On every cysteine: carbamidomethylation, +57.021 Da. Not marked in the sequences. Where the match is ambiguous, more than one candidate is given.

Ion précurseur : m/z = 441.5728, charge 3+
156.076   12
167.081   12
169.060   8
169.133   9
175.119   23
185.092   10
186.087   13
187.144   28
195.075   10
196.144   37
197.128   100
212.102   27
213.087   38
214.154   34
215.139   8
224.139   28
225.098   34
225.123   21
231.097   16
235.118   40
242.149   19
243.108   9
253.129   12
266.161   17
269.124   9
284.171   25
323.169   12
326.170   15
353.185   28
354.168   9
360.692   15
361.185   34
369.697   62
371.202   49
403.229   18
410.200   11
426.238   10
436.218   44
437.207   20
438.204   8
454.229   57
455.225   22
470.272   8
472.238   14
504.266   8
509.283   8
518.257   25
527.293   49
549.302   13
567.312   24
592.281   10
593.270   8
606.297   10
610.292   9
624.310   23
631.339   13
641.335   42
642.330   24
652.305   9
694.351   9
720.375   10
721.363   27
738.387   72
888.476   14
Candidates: {"QIETLPNGVSHK": "99%"}
Modifications: none; Chemical formula: C57H95N17O19; Theoretical neutral mass: 1321.6990 Da; Precursor mass error: -1.8 ppm; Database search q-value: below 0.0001; From protein: Signal peptidase I (lepB, Q5LNK4); Protein positions: 184-195; Species: Ruegeria pomeroyi; Residues the ladder does not order: Q1-I2, E3-T4, H11-K12
Peak annotations: int(TL-H2O) 197.128, y7 738.387, y7²⁺ 369.697, b4-H2O 454.229, y3 371.202, y5 527.293, y6 641.335, int(ET-H2O) 213.087, y7-NH3²⁺ 361.185, a2 214.154, int(SH) 225.098, int(TL-CO) 187.144, b2-H2O 224.139, b3-H2O 353.185, y7-NH3 721.363, int(PN) 212.102, y2 284.171, b5-H2O 567.312, y6-NH3 624.310, int(PNGVS) 455.225, b2-NH3 225.123, b2 242.149, y2-H2O 266.161, int(ET) 231.097, y7-H2O²⁺ 360.692, b4 472.238, y7-H2O 720.375, int(PNGVSH) 592.281, y8²⁺ 426.238, int(PNG) 269.124, b3-NH3 354.168, y4 470.272, y5-H2O 509.283, int(TL) 215.139

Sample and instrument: Species in the dataset: Alteromonas macleodii and Ruegeria pomeroyi DSS-3. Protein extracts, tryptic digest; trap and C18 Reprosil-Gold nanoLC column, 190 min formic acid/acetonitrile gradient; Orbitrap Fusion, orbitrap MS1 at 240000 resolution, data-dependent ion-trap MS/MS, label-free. Recorded for this sample: strain: DSS-3; material: cells; medium: acetate. For digestion, trypsin was used. Spectra were acquired on Orbitrap Fusion.